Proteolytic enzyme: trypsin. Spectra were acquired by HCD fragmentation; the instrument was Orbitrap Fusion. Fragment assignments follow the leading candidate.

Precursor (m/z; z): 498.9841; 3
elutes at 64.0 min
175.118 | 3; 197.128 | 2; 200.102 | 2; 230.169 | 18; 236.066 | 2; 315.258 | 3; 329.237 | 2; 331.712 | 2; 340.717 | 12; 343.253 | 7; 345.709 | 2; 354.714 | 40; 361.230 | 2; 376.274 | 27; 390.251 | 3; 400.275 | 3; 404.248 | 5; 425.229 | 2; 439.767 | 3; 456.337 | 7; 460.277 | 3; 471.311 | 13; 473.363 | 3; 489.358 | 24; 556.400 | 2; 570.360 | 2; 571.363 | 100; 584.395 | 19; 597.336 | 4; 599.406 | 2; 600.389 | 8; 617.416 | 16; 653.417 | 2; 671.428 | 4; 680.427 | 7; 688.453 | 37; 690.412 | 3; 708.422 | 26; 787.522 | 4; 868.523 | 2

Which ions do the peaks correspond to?
376.274 [y1 +K[TMT6plex]], 489.358 [y2 +L], 617.416 [y3 +Q], 688.453 [y4 +A], 787.522 [y5 +V], 343.253 [b1 +[TMT6plex]-L], 456.337 [b2 +I], 571.363 [b3 +D], 708.422 [b4 +H], 354.714 [b4++], 404.248 [b5++ +V], 439.767 [b6++ +A], 599.406 [y3-H2O], 600.389 [y3-NH3], 671.428 [y4-NH3], 690.412 [b4-H2O], 345.709 [b4-H2O++], 315.258 [a1], 680.427 [a4], 200.102 [internal AQ], 230.169 [intact tag]

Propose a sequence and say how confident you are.
[TMT6plex]-LIDHVAQLK[TMT6plex]
Chance of being right: 99%

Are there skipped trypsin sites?
Zero.